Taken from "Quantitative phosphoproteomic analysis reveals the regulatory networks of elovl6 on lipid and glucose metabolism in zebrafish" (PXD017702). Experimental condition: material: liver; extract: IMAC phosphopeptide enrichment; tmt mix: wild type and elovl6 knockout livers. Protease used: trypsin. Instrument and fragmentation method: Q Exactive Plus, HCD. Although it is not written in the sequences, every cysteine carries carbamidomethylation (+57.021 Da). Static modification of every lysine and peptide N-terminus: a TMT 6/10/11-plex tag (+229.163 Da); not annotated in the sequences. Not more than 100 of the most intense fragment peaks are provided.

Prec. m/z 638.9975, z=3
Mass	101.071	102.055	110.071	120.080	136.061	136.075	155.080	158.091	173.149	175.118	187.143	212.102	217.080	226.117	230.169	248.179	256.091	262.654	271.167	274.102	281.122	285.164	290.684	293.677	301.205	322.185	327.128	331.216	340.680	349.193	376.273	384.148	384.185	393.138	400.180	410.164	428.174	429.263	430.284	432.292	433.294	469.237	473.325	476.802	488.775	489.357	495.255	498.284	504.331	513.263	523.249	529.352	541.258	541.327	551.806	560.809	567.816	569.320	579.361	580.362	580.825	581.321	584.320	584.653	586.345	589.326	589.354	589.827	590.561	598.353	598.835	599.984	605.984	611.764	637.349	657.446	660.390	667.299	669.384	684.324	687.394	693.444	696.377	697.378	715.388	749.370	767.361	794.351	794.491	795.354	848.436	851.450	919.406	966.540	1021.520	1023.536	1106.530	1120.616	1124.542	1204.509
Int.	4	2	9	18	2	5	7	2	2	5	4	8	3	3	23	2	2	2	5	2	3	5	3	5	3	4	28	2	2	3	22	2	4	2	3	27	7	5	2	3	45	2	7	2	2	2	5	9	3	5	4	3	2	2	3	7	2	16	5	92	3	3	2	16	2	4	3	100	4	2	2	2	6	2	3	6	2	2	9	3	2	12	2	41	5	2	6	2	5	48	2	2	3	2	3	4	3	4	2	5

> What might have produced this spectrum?
* AQS(+79.97)AQPGGDTIFGK	0.99

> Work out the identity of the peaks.
101.071: immonium Q
120.080: immonium F
155.080: internal PG
212.102: internal PGG
217.080: internal DT
226.117: internal QP
230.169: tag ion
256.091: internal GDT-H2O
274.102: internal GDT
290.684: y3^2+
301.205: b1
327.128: internal PGGD
376.273: y1
428.174: internal PGGDT
429.263: b2
433.294: y2
498.284: b3-H3PO4
541.258: internal PGGDTI
551.806: y9-H2O^2+
560.809: y9^2+
569.320: b4-H3PO4
580.362: y3
667.299: b4
693.444: y4
697.378: b5-H3PO4
767.361: a5
794.491: y5
795.354: b5
851.450: b7-H3PO4
966.540: y7
1120.616: y9
1124.542: b10-H3PO4
1204.509: b10-H2O

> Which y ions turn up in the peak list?
y1, y2, y3, y4, y5, y7 and y9.

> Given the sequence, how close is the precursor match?
Calc. m/z 638.9957, error +2.8 ppm.

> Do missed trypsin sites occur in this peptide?
There are none.